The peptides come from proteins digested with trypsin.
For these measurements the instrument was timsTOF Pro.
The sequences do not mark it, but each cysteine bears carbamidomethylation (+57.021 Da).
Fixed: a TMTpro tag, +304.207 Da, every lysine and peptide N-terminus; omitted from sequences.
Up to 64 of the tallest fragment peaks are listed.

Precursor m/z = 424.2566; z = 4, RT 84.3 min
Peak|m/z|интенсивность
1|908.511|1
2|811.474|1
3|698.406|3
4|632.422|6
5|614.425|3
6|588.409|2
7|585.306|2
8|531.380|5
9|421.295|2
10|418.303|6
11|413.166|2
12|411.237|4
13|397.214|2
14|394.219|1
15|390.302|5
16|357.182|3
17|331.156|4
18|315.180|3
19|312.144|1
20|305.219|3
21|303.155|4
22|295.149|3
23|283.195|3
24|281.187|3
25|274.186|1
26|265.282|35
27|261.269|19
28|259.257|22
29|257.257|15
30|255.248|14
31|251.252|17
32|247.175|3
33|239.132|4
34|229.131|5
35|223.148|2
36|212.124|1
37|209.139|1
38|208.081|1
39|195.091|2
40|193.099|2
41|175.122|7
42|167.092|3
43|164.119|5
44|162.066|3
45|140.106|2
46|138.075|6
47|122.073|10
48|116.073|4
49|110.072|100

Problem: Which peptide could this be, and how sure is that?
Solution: LLTHNLLSSHVR (99%)

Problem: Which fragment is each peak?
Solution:
175.122 → y1
274.186 → y2
585.306 → y5
698.406 → y6
811.474 → y7
418.303 → b1
531.380 → b2
632.422 → b3
394.219 → y3-NH3
908.511 → y8-NH3
614.425 → b3-H2O
390.302 → a1
110.072 → H immonium

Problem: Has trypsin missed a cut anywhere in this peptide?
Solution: None were missed.